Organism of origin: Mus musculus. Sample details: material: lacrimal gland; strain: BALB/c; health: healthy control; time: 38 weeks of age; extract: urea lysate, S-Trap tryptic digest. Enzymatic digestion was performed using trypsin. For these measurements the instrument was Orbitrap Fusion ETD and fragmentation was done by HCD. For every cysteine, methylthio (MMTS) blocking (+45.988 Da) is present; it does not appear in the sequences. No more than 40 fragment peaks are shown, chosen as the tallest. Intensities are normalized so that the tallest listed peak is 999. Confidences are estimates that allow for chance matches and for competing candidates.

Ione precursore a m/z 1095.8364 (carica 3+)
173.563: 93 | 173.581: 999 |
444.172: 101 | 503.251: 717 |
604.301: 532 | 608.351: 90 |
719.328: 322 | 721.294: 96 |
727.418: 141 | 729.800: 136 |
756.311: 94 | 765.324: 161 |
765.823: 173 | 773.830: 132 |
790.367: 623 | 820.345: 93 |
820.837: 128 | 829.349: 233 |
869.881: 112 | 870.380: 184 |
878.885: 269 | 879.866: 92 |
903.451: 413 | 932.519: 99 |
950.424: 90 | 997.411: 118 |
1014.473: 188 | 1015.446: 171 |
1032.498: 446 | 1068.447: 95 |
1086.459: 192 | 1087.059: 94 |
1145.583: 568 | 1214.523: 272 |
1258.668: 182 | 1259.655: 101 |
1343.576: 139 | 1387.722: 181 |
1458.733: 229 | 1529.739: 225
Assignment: EEGGENRDQAQEDAQVAAEILEIADTPSGDK
Confidence in the match: high, 99%
PTMs: none
Calculated monoisotopic mass: 3284.4917 Da
Cleavages seen: 17 of 30
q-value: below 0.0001
From protein: Annexin A6 (Anxa6, P14824)
Location: 510-540
Ions assigned:
| m/z | ion |
|---|---|
| 503.251 | y5 |
| 604.301 | y6 |
| 719.328 | y7 |
| 721.294 | b13-17^2 |
| 729.800 | b13^2 |
| 756.311 | b14-18^2 |
| 765.324 | b14^2 |
| 765.823 | b14^2 iso1 |
| 790.367 | y8 |
| 820.345 | b15-18^2 |
| 820.837 | b15-17^2 |
| 829.349 | b15^2 |
| 869.881 | b16-18^2 |
| 870.380 | b16-17^2 |
| 878.885 | b16^2 |
| 903.451 | y9 |
| 997.411 | b9-18 |
| 1014.473 | y10-18 |
| 1032.498 | y10 |
| 1068.447 | b10-18 |
| 1086.459 | b10 |
| 1145.583 | y11 |
| 1214.523 | b11 |
| 1258.668 | y12 |
| 1343.576 | b12 |
| 1387.722 | y13 |
| 1458.733 | y14 |